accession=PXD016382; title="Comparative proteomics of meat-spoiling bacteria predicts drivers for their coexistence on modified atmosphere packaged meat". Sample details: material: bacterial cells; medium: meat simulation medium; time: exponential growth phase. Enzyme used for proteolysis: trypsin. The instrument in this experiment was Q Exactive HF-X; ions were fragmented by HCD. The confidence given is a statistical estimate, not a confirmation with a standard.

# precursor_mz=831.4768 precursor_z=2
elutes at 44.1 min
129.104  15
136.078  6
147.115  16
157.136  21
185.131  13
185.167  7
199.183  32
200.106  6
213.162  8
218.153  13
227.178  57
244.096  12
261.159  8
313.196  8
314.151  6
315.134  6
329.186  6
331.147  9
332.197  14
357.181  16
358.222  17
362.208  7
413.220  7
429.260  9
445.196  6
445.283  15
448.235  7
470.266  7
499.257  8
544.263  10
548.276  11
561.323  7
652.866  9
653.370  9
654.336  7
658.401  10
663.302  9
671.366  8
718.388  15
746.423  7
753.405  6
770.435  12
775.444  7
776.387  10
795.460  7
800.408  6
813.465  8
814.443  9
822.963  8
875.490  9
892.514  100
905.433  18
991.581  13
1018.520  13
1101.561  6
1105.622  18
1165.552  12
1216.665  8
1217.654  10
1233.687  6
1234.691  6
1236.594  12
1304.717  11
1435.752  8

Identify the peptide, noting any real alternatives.
1. ILMAQNVPHNVLNAK	firm

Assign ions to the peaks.
147.115 = y1, 218.153 = y2, 332.197 = y3, 445.283 = y4, 658.401 = y6, 795.460 = y7, 892.514 = y8, 991.581 = y9, 1105.622 = y10, 1233.687 = y11, 1304.717 = y12, 652.866 = y12++, 718.388 = y13++, 227.178 = b2, 358.222 = b3, 429.260 = b4, 671.366 = b6, 770.435 = b7, 1217.654 = b11, 129.104 = y1-H2O, 875.490 = y8-NH3, 1216.665 = y11-NH3, 654.336 = b6-NH3, 753.405 = b7-NH3, 1101.561 = b10-NH3, 199.183 = a2, 822.963 = precursor-NH3++, 185.167 = internal VL-CO, 200.106 = internal AQ, 213.162 = internal VL, 314.151 = internal AQN, 331.147 = internal MAQ, 413.220 = internal AQNV, 445.196 = internal MAQN, 448.235 = internal NVPH, 561.323 = internal PHNVL, 653.370 = y12++ iso1, 1234.691 = y11 iso1
Probably co-isolated: AIDQAM(ox)IELDGTENK, charge 2, m/z 832.40; its peaks: 185.131 = b2, 261.159 = y2, 499.257 = b5, 548.276 = y5, 663.302 = y6, 776.387 = y7, 905.433 = y8, 1018.520 = y9, 1165.552 = y10, 1236.594 = y11